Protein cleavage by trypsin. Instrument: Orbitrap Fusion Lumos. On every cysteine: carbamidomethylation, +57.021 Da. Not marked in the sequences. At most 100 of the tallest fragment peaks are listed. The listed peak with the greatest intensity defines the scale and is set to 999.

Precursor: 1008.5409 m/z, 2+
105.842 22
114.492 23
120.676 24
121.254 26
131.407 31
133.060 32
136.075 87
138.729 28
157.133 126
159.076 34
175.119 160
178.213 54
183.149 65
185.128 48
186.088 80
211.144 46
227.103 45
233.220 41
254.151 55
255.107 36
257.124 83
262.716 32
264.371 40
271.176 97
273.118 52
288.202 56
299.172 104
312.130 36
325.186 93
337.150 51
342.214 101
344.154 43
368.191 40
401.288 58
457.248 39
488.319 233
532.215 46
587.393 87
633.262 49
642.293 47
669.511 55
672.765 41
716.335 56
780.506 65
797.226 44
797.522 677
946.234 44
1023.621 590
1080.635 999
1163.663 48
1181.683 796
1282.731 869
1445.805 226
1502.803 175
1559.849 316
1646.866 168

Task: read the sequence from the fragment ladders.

With m/z 1008.5409 and charge 2+, the precursor has a neutral mass of 2015.067 Da.

y fragments, read from the C-terminus, starting with one water and one proton (19.018):
y1 175.119: +156.101 = R
y2 288.202: +113.083 = L/I
y3 401.288: +113.086 = L/I
y4 488.319: +87.031 = S
y5 587.393: +99.074 = V
y7 797.522: +210.129 = a gap consistent with L/I + P
y9 1023.621: +226.099 = a gap consistent with E + P
y10 1080.635: +57.014 = G
y11 1181.683: +101.048 = T
y12 1282.731: +101.048 = T
y13 1445.805: +163.074 = Y
y 1559.849: +114.044 = possibly N, or G + G
y 1646.866: +87.017 = S
Step from the last y ion to MH+: 369.21 = an open gap

The b-ion series, read from the N-terminus, with a start of 1.007 (one proton):
b2 185.128: +184.121 = a gap consistent with A + L/I
b 299.172: +114.044 = possibly N, or G + G
b 457.248: +158.076 = a gap consistent with A + S, or G + T

Between the cleavages of b 299.172 and y 1646.866, by the precursor mass: 71.04 = A

Together the steps give <184.121><114.044>AS<114.044>YTTG<226.099><210.129>VSLLR, with each open stretch written as its mass. Leu and Ile weigh the same, so both are written L.

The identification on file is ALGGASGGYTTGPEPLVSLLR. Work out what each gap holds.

184.121: AL, 184.121 by calculation
114.044: GG, 114.043 by calculation
114.044: GG, 114.043 by calculation
226.099: PE, 226.095 by calculation
210.129: PL, 210.137 by calculation
Calculated mass 2015.069 Da; observed 2015.067 Da.

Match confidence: confident, 99%
Peak labels:
136.075 immonium Y
157.133 a2
159.076 internal AS
175.119 y1
183.149 internal PL-CO
185.128 b2
186.088 internal GGA
211.144 internal PL
227.103 internal PE
271.176 y2-NH3
273.118 internal GGAS
288.202 y2
299.172 b4
401.288 y3
457.248 b6
488.319 y4
587.393 y5
716.335 b9-H2O
780.506 y7-NH3
797.522 y7
1023.621 y9
1080.635 y10
1163.663 y11-H2O
1181.683 y11
1282.731 y12
1445.805 y13
1502.803 y14
1559.849 y15
1646.866 y16